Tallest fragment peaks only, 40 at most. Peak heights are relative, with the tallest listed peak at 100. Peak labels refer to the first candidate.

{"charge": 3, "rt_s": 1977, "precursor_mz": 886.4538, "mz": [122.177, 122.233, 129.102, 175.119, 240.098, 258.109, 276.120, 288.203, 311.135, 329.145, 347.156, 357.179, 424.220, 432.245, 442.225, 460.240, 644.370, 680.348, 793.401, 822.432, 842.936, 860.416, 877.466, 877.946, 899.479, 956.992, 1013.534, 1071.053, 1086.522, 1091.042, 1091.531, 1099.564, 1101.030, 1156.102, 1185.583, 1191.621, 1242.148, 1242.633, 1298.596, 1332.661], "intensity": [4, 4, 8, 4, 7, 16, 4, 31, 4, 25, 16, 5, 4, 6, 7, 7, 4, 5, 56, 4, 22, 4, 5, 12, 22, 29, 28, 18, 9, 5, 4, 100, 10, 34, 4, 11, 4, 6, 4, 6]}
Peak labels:
175.119,y1 +R
288.203,y2 +L
644.370,y6
680.348,y12^2
793.401,y14^2 +PE
842.936,y15^2 +V
899.479,y16^2 +I
956.992,y17^2 +D
1013.534,y18^2 +L
1071.053,y19^2 +D
1099.564,y20^2 +G
1156.102,y21^2 +L
1191.621,y22^2 +A
1242.148,y23^2 +T
276.120,b3 +SST
347.156,b4 +A
460.240,b5 +L
860.416,b9
1185.583,b23^2
1091.042,y20-NH3^2
258.109,b3-H2O
329.145,b4-H2O
442.225,b5-H2O
432.245,a5
357.179,int ALGD
Top hit: SSTALGDLDIVPERNQSTEIGADLR
Match confidence: secure, 99%
Formula: C110H185N33O43; Intensity explained: 84%; Bonds covered: 14 of 24; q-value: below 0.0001; Source protein: TonB-dependent receptor plug (Celly_2497, F0RI33); Organism: Cellulophaga lytica; Stretches of unproven order: P12-E13, R14-E19, I20-D23

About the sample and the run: The study covers Cellulophaga lytica and Pseudosulfitobacter pseudonitzschiae. The sample: material: cells from agar colonies; medium: RMAR agar (1.2% agar). Proteins were subjected to digestion with trypsin. Instrument: Orbitrap Exploris 480; fragmentation: HCD.